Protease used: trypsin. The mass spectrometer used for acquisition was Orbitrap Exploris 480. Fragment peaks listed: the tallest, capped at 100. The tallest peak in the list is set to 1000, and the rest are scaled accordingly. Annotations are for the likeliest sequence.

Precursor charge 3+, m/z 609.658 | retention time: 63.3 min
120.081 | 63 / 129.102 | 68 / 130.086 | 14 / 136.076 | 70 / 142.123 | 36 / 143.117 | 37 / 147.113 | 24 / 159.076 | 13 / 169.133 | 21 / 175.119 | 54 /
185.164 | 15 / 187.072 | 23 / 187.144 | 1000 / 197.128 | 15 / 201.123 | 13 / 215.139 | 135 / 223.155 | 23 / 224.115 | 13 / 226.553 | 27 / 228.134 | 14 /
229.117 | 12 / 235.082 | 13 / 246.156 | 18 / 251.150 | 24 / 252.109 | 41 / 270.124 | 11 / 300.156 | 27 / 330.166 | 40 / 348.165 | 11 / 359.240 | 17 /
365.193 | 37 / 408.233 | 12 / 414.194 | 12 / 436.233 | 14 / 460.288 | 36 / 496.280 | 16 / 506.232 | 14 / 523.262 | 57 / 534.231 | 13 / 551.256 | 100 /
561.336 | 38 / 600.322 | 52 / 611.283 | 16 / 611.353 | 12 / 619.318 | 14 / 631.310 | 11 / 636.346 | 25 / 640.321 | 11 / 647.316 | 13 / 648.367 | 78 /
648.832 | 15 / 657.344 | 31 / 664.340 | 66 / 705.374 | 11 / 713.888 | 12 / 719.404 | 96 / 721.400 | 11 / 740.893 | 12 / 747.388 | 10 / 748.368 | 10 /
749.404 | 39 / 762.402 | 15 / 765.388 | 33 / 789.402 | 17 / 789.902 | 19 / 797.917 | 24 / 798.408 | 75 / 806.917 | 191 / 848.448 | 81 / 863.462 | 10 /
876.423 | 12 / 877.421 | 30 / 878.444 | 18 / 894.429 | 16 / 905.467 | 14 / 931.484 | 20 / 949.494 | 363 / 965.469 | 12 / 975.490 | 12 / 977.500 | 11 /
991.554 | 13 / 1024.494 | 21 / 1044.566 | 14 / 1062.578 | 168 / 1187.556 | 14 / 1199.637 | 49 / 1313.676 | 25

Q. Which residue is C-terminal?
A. Arginine, symbol R.

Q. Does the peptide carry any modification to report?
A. No, none.

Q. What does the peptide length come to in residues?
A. 17 residues.

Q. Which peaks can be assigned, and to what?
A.
  175.12 y1
  246.16 y2
  359.24 y3
  460.29 y4
  561.34 y5
  648.37 y6
  719.40 y7
  848.45 y8
  949.49 y9
  1062.58 y10
  1199.64 y11
  600.32 y11^2+
  1313.68 y12
  657.34 y12^2+
  713.89 y13^2+
  749.40 y14^2+
  806.92 y15^2+
  863.46 y16^2+
  215.14 b2
  330.17 b3
  765.39 b7
  931.48 y9-18
  1044.57 y10-18
  648.83 y12-17^2+
  705.37 y13-17^2+
  740.89 y14-17^2+
  797.92 y15-18^2+
  798.41 y15-17^2+
  197.13 b2-18
  496.28 b5-18
  748.37 b7-17
  187.14 a2
  159.08 internal AS
  187.07 internal DA
  201.12 internal ID-28
  223.16 internal HI-28
  224.12 internal NH-28
  228.13 internal LN
  229.12 internal ID
  251.15 internal HI
  252.11 internal NH
  300.16 internal IDA
  365.19 internal LNH
  436.23 internal ALNH

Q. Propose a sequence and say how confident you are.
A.
1. TIDALNHITEASTTLAR [very strong, 99%]

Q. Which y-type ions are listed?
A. y1, y2, y3, y4, y5, y6, y7, y8, y9, y10, y11, y12, y13, y14, y15 and y16.